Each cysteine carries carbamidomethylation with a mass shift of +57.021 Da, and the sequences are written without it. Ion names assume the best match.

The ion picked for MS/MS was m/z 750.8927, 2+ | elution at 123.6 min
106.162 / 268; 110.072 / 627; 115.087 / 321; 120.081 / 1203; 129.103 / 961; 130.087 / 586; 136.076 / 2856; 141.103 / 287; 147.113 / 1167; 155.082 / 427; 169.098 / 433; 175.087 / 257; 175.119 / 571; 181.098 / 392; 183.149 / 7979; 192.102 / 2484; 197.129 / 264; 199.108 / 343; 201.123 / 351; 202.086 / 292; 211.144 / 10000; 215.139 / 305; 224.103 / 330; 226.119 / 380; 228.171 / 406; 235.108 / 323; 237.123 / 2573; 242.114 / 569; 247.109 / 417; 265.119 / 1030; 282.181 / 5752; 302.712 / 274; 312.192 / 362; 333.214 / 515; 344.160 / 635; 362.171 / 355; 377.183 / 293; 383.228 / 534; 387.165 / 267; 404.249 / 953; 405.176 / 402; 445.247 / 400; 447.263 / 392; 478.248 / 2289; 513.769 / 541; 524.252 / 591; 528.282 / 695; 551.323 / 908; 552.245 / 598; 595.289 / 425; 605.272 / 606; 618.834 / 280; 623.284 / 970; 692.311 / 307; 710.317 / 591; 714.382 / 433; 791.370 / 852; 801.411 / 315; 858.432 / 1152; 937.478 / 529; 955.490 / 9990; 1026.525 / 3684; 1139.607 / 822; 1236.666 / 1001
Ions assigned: 147.113 is y(1), 333.214 is y(3), 404.249 is y(4), 551.323 is y(5), 714.382 is y(6), 801.411 is y(7), 858.432 is y(8), 955.490 is y(9), 478.248 is y(9)^2, 1026.525 is y(10), 513.769 is y(10)^2, 1139.607 is y(11), 1236.666 is y(12), 618.834 is y(12)^2, 265.119 is b(2), 362.171 is b(3), 129.103 is y(1)-18, 130.087 is y(1)-17, 228.171 is y(2)-18, 937.478 is y(9)-18, 247.109 is b(2)-18, 344.160 is b(3)-18, 528.282 is b(5)-18, 237.123 is a(2), 141.103 is internal AP-28, 155.082 is internal PG, 169.098 is internal AP, 181.098 is internal TP-18, 183.149 is internal PL-28, 199.108 is internal TP, 211.144 is internal PL, 224.103 is internal PGS-18, 226.119 is internal APG, 242.114 is internal PGS, 282.181 is internal PLA, 312.192 is internal TPL, 383.228 is internal TPLA, 405.176 is internal PGSY, 552.245 is internal PGSYF, 623.284 is internal PGSYFA, 120.081 is imm. F, 136.076 is imm. Y
Rank 1: YTPLAPGSYFASVK (confident)
Modified residues: none
Molecular formula: C72H105N15O20
Matched intensity: 86%
Backbone bonds with an ion: 11 of 13
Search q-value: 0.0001
Organism: Caenorhabditis elegans
Observed mass: 1499.771 Da
Order taken from the database: Y1-T2, S12-V13

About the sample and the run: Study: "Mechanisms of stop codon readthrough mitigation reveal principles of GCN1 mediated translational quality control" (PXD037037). Organisms in this study: Caenorhabditis elegans and Homo sapiens. Digest: trypsin. Setup: Q Exactive HF, HCD.